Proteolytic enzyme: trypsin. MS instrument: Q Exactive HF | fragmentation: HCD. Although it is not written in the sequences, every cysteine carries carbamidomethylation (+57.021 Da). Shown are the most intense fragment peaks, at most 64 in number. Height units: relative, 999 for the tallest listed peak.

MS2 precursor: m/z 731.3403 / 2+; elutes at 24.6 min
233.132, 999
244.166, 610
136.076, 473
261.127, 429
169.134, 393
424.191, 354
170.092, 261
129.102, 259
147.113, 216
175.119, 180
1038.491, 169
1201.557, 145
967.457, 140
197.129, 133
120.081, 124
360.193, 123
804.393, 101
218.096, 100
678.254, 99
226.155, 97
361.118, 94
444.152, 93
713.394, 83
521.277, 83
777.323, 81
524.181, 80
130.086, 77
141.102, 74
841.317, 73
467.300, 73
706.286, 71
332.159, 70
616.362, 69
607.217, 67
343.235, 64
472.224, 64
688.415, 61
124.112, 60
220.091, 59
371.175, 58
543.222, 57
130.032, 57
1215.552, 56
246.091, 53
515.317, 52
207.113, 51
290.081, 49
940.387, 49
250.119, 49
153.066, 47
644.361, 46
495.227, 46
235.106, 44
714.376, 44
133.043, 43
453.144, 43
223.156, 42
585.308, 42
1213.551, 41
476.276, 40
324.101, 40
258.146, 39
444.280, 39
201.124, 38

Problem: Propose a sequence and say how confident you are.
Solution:
1. M[Oxidation]LYAYCEATVPK (confidence 99%)

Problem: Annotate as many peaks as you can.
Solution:
129.10 y1-H2O
130.09 y1-NH3
133.04 imm. C(cam)
136.08 imm. Y
147.11 y1
197.13 b2-CH4SO
201.12 internal-TV
207.11 internal-YA-CO
226.16 y2-H2O
233.13 a2
235.11 internal-YA
244.17 y2
261.13 b2
290.08 internal-CE
324.10 internal-YC
343.24 y3
360.19 b3-CH4SO
361.12 internal-CEA
424.19 b3
444.28 y4
453.14 internal-YCE
495.23 b4
515.32 y5
524.18 internal-AYCE
644.36 y6
804.39 y7
967.46 y8
1038.49 y9
1201.56 y10